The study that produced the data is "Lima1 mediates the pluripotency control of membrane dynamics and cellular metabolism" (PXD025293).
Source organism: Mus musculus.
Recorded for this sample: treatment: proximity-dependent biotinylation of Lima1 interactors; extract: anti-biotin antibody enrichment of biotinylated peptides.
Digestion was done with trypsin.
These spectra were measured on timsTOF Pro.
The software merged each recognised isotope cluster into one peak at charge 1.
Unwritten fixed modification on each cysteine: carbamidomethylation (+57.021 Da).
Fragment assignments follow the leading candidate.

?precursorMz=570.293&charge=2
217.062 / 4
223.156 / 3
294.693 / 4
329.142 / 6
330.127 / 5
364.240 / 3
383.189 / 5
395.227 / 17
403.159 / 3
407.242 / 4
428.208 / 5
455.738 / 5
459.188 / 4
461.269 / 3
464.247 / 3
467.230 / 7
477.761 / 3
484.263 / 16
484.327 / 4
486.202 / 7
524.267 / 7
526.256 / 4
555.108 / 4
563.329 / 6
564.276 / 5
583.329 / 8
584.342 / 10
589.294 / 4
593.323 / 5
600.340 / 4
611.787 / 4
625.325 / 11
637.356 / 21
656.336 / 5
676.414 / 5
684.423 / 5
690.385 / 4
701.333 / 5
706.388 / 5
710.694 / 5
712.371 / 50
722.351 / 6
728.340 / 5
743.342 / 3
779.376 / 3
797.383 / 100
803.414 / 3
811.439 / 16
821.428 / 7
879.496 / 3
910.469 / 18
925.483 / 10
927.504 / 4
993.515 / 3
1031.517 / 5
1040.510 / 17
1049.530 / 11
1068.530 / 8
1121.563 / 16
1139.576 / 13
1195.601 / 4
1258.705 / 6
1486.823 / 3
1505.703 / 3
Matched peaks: [(395.227, "y3"), (524.267, "y4"), (637.356, "y5"), (797.383, "y6"), (910.469, "y7"), (455.738, "y7++"), (1068.530, "y9"), (779.376, "y6-H2O"), (993.515, "y8-H2O"), (526.256, "y9-NH3++"), (1139.576, "precursor")]
Top candidate: AGTICLETFK (prob. 0.99)
Calculated mass: 1138.5692 Da; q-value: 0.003; Neutral mass: 1138.571 Da; Termini: one end was not made by the enzyme; Residues whose order the peaks leave open: G2-T3, T8-K10